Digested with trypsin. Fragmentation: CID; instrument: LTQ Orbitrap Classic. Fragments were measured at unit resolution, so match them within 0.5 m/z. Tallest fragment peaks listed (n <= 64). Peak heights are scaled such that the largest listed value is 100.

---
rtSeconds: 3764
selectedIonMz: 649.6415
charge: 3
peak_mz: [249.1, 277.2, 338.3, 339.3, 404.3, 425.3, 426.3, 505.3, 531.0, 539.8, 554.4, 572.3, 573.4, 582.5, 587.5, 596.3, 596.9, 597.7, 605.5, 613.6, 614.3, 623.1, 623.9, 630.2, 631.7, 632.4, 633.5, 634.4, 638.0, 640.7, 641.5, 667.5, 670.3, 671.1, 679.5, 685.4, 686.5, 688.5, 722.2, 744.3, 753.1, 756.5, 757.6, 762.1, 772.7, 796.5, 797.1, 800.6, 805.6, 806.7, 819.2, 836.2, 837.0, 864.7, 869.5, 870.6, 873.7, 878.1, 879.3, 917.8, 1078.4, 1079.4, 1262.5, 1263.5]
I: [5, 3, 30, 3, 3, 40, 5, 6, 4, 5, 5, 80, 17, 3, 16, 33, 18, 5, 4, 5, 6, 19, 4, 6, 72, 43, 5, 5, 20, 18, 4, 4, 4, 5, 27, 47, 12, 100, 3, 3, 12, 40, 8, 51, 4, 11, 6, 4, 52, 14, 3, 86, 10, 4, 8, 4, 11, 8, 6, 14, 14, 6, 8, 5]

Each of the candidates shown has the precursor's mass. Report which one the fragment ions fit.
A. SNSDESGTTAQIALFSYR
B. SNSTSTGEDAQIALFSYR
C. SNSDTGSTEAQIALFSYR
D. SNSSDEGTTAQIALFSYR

SNSDTGSTEAQIALFSYR, listed as C. Tally of matched b and y ions: 12 for A, 10 for B, 14 for C and 10 for D.

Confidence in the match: 99%
Explained peaks: y2 (338.3), b4 (404.3), y3 (425.3), y3 M+1 (426.3), b5 (505.3), b11-H2O++ (531.0), b11++ (539.8), y4-H2O (554.4), y4 (572.3), y4 M+1 (573.4), b12-H2O++ (587.5), b12++ (596.3), b13-H2O++ (623.1), b13++ (631.7), y5-H2O (667.5), b14-H2O++ (679.5), y5 (685.4), y5 M+1 (686.5), b14++ (688.5), y13++ (722.2), b15-H2O++ (753.1), y6 (756.5), y6 M+1 (757.6), b15++ (762.1), y14++ (772.7), b16-H2O++ (796.5), b16++ (805.6), y7 (869.5), y7 M+1 (870.6), y16++ (873.7), b17-H2O++ (878.1), b11 (1078.4), b11 M+1 (1079.4), b13 (1262.5), b13 M+1 (1263.5)